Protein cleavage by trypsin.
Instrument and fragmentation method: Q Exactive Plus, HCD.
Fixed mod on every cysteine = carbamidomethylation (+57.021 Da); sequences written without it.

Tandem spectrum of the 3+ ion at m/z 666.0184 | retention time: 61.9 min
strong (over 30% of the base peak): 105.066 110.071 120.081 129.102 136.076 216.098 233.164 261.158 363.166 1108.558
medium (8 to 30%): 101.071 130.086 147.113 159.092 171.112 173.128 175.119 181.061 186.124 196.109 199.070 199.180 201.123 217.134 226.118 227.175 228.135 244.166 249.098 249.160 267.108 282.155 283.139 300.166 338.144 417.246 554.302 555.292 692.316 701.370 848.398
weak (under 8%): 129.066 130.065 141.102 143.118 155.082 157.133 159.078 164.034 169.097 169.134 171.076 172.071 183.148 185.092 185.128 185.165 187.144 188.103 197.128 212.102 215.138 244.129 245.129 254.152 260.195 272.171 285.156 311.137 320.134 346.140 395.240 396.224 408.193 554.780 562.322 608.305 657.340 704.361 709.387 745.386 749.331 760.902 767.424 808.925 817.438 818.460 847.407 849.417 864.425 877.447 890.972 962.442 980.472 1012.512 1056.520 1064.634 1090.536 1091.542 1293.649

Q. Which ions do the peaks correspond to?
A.
* 147.113 = y1+
* 261.158 = y2+
* 417.246 = y4+
* 554.302 = y5+
* 701.370 = y6+
* 864.425 = y7+
* 1108.558 = y9+
* 554.780 = y9++
* 704.361 = y12++
* 760.902 = y13++
* 817.438 = y14++
* 890.972 = y15++
* 216.098 = b2+
* 363.166 = b3+
* 129.102 = y1-H2O+
* 130.086 = y1-NH3+
* 244.129 = y2-NH3+
* 847.407 = y7-NH3+
* 1091.542 = y9-NH3+
* 808.925 = y14-NH3++
* 199.070 = b2-NH3+
* 346.140 = b3-NH3+
* 188.103 = a2+
* 172.071 = int(NG)
* 186.124 = int(GK)
* 199.180 = int(LI-CO)
* 217.134 = int(PF-CO)
* 227.175 = int(LI)
* 228.135 = int(IN)
* 245.129 = int(PF)
* 285.156 = int(ING)
* 300.166 = int(NGK)
* 311.137 = int(FY)
* 408.193 = int(PFY)
* 692.316 = int(PFYFH)
* 101.071 = imm Q
* 110.071 = imm H
* 120.081 = imm F
* 136.076 = imm Y

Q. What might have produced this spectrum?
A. SQFLINGKPFYFHGVNK
Est. probability: 99%

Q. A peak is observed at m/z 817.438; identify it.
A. The signal at m/z 817.438 is annotated y14++: the last 14 residues (LINGKPFYFHGVNK), charge 2+.

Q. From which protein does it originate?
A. Beta-glucuronidase (GUSB, P08236), residues 334 to 350.

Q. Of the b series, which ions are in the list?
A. b2 and b3.